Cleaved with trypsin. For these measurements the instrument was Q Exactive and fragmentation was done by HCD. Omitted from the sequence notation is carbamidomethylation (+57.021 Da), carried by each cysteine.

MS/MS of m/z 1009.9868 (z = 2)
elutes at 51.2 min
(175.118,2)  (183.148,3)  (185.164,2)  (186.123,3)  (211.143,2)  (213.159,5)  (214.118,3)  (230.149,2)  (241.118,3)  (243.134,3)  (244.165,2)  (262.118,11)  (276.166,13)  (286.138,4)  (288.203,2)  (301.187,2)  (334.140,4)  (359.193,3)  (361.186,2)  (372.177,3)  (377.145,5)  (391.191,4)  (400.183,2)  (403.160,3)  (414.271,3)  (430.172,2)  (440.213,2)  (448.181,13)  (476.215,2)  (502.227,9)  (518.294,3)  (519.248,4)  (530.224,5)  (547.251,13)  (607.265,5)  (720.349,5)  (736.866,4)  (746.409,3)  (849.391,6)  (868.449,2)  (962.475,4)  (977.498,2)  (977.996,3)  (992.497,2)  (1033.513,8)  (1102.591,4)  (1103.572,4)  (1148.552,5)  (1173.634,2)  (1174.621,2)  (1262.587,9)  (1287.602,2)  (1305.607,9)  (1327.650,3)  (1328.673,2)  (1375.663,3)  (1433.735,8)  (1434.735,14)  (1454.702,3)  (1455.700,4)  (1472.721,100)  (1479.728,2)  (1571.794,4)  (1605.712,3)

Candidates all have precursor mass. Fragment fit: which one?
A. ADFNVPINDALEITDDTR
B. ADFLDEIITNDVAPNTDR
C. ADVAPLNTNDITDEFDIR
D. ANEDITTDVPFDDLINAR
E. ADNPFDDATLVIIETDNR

(A)

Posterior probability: 0.99
Labelled peaks:
175.118  y1
183.148  internal PI-CO
186.123  internal NV-CO
211.143  internal PI
214.118  internal NV
243.134  internal LE
262.118  internal FN
276.166  y2
334.140  b3
361.186  internal FNV
377.145  internal DFN
391.191  y3
430.172  b4-H2O
440.213  internal PIND
448.181  b4
476.215  internal DFNV
530.224  b5-NH3
547.251  b5
607.265  y5
720.349  y6
736.866  y13²⁺
849.391  y7
962.475  y8
1033.513  y9
1148.552  y10
1262.587  y11
1375.663  y12
1454.702  y13-H2O
1455.700  y13-NH3
1472.721  y13
1571.794  y14